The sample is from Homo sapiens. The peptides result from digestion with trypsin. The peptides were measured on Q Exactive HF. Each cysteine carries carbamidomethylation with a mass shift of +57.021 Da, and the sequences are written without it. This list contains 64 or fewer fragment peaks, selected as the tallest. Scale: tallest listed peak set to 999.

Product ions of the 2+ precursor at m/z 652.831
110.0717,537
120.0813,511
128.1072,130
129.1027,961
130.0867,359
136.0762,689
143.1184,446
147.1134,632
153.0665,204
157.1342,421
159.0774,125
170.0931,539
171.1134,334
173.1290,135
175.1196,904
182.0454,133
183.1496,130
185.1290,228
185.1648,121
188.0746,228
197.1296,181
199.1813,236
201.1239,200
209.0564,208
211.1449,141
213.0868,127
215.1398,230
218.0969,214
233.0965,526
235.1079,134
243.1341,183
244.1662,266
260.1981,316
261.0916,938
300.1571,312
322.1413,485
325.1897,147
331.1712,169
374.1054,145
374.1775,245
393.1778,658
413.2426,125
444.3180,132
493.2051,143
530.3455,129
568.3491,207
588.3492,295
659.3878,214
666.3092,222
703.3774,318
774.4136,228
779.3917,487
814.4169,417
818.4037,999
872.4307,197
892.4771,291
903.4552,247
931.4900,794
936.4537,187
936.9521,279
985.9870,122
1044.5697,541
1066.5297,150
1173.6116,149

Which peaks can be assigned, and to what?
175.1196 is y1, 233.0965 is a2, 261.0916 is b2, 374.1775 is b3, 588.3492 is y5, 703.3774 is y6, 818.4037 is y7, 931.4900 is y8, 1044.5697 is y9, 1173.6116 is y10

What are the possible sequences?
MELIDDNTVVR (confidence 0.99)

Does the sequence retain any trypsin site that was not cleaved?
Zero missed sites.

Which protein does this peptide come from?
Epithelial splicing regulatory protein 1 (ESRP1, Q6NXG1), residues 218 to 228.